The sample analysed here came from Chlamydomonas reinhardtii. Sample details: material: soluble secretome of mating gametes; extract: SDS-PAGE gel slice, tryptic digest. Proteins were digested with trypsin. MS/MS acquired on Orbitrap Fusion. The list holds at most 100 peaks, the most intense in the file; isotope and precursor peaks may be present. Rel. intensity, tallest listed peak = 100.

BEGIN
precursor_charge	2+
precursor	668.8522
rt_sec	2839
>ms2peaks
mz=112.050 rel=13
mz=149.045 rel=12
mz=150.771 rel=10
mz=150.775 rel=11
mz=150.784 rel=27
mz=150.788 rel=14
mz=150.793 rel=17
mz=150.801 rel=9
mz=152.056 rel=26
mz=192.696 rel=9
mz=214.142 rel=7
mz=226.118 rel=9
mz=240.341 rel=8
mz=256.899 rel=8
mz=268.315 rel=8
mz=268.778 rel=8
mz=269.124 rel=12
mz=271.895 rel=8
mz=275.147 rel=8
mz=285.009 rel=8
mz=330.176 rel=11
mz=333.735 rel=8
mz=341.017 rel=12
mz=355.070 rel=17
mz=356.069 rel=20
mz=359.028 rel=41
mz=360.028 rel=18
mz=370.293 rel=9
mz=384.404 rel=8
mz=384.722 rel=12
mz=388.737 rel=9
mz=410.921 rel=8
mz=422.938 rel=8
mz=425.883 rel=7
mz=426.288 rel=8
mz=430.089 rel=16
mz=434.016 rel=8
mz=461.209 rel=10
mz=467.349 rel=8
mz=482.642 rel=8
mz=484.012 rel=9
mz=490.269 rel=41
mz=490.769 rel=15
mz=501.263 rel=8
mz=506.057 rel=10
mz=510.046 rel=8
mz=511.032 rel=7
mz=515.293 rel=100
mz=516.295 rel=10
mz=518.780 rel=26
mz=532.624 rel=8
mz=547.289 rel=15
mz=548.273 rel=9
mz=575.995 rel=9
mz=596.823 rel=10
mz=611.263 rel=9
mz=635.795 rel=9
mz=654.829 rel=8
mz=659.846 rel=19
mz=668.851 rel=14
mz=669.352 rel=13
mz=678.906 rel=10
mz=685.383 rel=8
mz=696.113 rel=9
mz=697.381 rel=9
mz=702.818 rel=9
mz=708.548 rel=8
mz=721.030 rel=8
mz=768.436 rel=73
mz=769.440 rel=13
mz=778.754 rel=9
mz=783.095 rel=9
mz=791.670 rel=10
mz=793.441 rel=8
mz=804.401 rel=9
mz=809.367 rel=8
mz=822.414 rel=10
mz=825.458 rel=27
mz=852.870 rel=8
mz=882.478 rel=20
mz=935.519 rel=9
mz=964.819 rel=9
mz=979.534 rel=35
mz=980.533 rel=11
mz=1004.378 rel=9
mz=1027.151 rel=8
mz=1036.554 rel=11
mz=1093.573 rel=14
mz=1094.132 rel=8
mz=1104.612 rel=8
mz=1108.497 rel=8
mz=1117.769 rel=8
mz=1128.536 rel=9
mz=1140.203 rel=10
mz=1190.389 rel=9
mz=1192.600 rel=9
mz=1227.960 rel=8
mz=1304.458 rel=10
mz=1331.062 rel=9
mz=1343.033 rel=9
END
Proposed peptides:
- GSVGGPGGPGVPGSVR, probability 99%
PTMs: none | Elemental formula: C56H93N19O19 | Mass error: +0.3 ppm | Bond coverage: 8 of 15 | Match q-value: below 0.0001 | Observed mass: 1335.690 Da
Fragment assignments: 226.118 [b3-H2O] | 269.124 [int(GGPG)] | 384.722 [y8++] | 490.269 [y11++] | 490.769 [y11++ isotope] | 515.293 [y5] | 516.295 [y5 isotope] | 518.780 [y12++] | 547.289 [y13++] | 596.823 [y14++] | 659.846 [precursor-H2O++] | 668.851 [precursor++] | 669.352 [precursor++ isotope] | 768.436 [y8] | 769.440 [y8 isotope] | 804.401 [b11-H2O] | 822.414 [b11] | 825.458 [y9] | 882.478 [y10] | 979.534 [y11] | 980.533 [y11 isotope] | 1036.554 [y12] | 1093.573 [y13]